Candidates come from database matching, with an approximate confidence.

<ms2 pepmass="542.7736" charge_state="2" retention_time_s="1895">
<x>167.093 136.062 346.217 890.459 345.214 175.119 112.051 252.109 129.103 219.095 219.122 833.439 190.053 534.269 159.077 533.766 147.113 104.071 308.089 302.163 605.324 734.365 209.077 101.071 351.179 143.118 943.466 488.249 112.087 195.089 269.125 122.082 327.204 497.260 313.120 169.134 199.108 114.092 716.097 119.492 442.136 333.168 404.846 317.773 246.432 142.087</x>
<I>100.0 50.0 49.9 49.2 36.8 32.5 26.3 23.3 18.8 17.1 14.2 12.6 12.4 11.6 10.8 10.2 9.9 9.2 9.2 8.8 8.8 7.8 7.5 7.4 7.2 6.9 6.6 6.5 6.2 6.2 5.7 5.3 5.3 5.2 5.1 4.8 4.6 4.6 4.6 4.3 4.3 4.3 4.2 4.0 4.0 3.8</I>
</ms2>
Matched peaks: 112.087 -> immonium R-NH3; 167.093 -> a1; 175.119 -> y1; 252.109 -> b2; 333.168 -> b3-H2O; 351.179 -> b3; 533.766 -> parent-H2O++; 534.269 -> parent-H2O++ M+1; 605.324 -> y5; 734.365 -> y6; 833.439 -> y7; 890.459 -> y8
Rank 1: H(cam)GVESTLER (75%) / (cam)-HGVESTLER (10%)
Taxon: Homo sapiens; Neutral mass: 1083.533 Da

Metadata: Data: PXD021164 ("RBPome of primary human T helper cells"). The sample under study is from Homo sapiens. The study maps RNA-binding proteins (the RBPome) of primary T helper cells by UV crosslinking followed by oligo-dT RNA interactome capture and orthogonal organic phase separation. This human RNA interactome capture subset compares UV-crosslinked with non-crosslinked CD4+ T cell blasts cultured under TH0 conditions from separate donors, plus one induced regulatory T cell sample. Sample conditions: material: CD4+ T helper cells (TH0 culture); treatment: UV crosslinking; extract: oligo-dT RNA interactome capture eluate, RNase treated. Digested with trypsin. MS2 spectra: HCD, acquired on Q Exactive HF.